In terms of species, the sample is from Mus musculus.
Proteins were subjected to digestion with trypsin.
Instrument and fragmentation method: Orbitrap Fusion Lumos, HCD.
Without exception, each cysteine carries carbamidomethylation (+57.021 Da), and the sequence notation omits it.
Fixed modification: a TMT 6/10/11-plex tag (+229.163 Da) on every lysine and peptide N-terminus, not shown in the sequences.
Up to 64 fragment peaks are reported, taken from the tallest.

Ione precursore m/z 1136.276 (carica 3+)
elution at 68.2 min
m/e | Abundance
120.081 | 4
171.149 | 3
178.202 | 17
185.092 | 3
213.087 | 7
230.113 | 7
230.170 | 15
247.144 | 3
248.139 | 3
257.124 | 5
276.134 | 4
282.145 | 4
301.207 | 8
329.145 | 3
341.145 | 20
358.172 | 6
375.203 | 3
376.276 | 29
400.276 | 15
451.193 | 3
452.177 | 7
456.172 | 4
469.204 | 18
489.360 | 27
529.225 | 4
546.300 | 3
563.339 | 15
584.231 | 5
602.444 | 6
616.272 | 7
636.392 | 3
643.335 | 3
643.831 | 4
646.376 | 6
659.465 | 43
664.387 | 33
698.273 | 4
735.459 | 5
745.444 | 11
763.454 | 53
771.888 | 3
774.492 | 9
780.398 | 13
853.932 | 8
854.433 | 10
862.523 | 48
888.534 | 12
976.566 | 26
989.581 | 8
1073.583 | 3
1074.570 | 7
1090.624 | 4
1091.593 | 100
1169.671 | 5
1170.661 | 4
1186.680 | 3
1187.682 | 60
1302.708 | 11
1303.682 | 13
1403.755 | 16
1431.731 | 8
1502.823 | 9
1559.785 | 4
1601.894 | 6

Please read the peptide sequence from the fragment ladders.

The 3+ precursor ion, m/z 1136.276, has neutral mass 3405.806 Da.

y series | from C-terminus | start H2O + H+ (19.018):
y1 376.276: +357.258 = K(+229.16)
y2 489.360: +113.084 = L/I
y3 602.444: +113.084 = L/I
y4 659.465: +57.021 = G
y5 774.492: +115.027 = D
y6 888.534: +114.042 = N
y7 989.581: +101.047 = T
y8 1090.624: +101.043 = T
y9 1187.682: +97.058 = P
y10 1302.708: +115.026 = D
y11 1403.755: +101.047 = T
y12 1502.823: +99.068 = V
y13 1601.894: +99.071 = V
From the last y ion to the intact peptide (MH+): 1804.92 = an unread stretch

b series, N-terminal end first, starting from the mass of a proton (1.007):
b1 301.207: +300.200 = A with the terminal +229.16
b2 400.276: +99.069 = V
b3 563.339: +163.063 = Y
b4 664.387: +101.048 = T
b5 763.454: +99.067 = V
b6 862.523: +99.069 = V
b7 976.566: +114.043 = N
b8 1091.593: +115.027 = D
b10 1303.682: +212.089 = a gap that may be D + P (this step gives no order)
b11 1431.731: +128.049 = Q
b12 1559.785: +128.054 = Q

Between the cleavages of b 1559.785 and y 1601.894, by the precursor mass: 246.14 = a gap that may be F + V (this step gives no order)

Sequence with mass gaps: AVYTVVND{212.089}QQ{246.14}VVTDPTTNDGLLK. Each L may be isoleucine.

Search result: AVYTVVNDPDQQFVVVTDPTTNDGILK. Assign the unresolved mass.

The gap of 212.089 is PD, calculated 212.080.
The gap of 246.14 is FV, calculated 246.137.
The peptide's calculated mass is 3405.807 Da.

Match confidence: 0.99
Identified fragments: y(1) 376.28; y(2) 489.36; y(3) 602.44; y(4) 659.47; y(5) 774.49; y(6) 888.53; y(7) 989.58; y(8) 1090.62; y(9) 1187.68; y(10) 1302.71; y(11) 1403.76; y(12) 1502.82; y(13) 1601.89; b(1) 301.21; b(2) 400.28; b(3) 563.34; b(4) 664.39; b(5) 763.45; b(6) 862.52; b(7) 976.57; b(8) 1091.59; b(10) 1303.68; b(11) 1431.73; b(12) 1559.79; y(9)-H2O 1169.67; y(9)-NH3 1170.66; b(4)-H2O 646.38; b(5)-H2O 745.44; b(8)-H2O 1073.58; b(8)-NH3 1074.57; a(4) 636.39; a(5) 735.46; internal DP-CO 185.09; internal DP 213.09; internal FV 247.14; internal QF-CO 248.14; internal QQ 257.12; internal QF 276.13; internal VND 329.15; internal PDQ 341.15; internal QFV 375.20; internal DPDQ 456.17; internal PDQQ 469.20; internal PTTND 529.23; internal PDQQF 616.27; F immonium 120.08; whole tag 230.17